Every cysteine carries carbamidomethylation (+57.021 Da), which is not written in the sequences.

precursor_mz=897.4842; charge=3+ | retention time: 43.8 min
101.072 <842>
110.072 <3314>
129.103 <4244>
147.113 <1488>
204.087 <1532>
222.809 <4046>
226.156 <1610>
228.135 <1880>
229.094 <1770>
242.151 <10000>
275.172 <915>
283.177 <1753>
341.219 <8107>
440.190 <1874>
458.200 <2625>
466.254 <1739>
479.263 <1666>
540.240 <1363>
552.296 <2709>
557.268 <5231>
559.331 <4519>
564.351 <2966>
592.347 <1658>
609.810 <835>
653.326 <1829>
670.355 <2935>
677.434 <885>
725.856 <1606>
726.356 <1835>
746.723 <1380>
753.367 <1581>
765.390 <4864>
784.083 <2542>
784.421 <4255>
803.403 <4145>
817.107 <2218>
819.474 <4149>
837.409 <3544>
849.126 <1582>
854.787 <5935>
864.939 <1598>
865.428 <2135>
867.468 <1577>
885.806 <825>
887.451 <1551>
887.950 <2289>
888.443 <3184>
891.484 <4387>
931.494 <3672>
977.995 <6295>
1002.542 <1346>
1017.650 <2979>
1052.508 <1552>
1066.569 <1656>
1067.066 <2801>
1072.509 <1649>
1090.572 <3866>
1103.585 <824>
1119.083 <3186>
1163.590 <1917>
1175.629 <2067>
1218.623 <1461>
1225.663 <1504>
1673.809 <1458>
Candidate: LQVLGPKPALPAGTEDTAKEDAANRK
Confidence: confident, 99%
Next best: -
Elemental formula: C116H196N34O39
Precursor mass error: -3.4 ppm
Matched intensity: 55%
Cleavages seen: 14 of 25
Protein: Gelsolin (GSN, P06396)
Species: Homo sapiens
Observed mass: 2689.431 Da
Order not fixed by the main ion series: L1-Q2, P6-K7, P8-L10, P11-A12, G13-E15, E20-D21, A22-R25
Assignments: y1 (147.11) | y5 (559.33) | y7 (803.40) | y8 (931.49) | y8(2+) (466.25) | y9 (1002.54) | y10 (1103.59) | y10(2+) (552.30) | y11 (1218.62) | y11(2+) (609.81) | y14(2+) (753.37) | y16 (1673.81) | y16(2+) (837.41) | y19(2+) (978.00) | y21(2+) (1090.57) | y22(2+) (1119.08) | y23(2+) (1175.63) | y23(3+) (784.08) | y24(3+) (817.11) | b2 (242.15) | b3 (341.22) | b10 (1017.65) | b21(2+) (1066.57) | y1-H2O (129.10) | parent-H2O(3+) (891.48) | internal PK (226.16) | internal QV (228.14) | internal GPK (283.18) | immonium Q (101.07) | y23(3+) iso1 (784.42) | b21(2+) iso1 (1067.07)

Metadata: The sample was sourced from Homo sapiens. Conditions of this sample: material: bladder tissue; method: LC-MS/MS, Q Exactive HF. Peptide fragmentation: HCD.